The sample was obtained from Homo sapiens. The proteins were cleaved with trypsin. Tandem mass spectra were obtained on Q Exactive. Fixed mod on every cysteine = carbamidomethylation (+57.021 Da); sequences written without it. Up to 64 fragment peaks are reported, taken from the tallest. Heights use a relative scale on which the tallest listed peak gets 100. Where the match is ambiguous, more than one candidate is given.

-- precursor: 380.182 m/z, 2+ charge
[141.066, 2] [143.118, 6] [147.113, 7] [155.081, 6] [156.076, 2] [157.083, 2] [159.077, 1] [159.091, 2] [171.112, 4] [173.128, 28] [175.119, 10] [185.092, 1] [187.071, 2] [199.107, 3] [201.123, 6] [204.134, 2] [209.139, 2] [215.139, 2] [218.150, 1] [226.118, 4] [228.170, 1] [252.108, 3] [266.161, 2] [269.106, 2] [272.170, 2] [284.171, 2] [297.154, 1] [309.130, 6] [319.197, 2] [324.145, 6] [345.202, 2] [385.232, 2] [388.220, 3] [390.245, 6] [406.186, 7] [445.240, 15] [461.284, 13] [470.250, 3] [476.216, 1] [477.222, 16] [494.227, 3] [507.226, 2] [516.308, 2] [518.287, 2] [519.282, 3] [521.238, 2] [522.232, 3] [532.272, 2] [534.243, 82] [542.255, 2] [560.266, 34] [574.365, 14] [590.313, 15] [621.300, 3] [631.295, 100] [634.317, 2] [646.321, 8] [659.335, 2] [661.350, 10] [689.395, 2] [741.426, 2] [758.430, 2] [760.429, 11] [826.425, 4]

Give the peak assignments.
175.119 (y1), 406.186 (y3), 477.222 (y4), 534.243 (y5), 631.295 (y6), 226.118 (b3), 155.081 (int PG), 297.154 (int APGA)

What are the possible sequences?
GAPGAACR (prob. 95%)

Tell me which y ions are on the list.
y1, y3, y4, y5 and y6.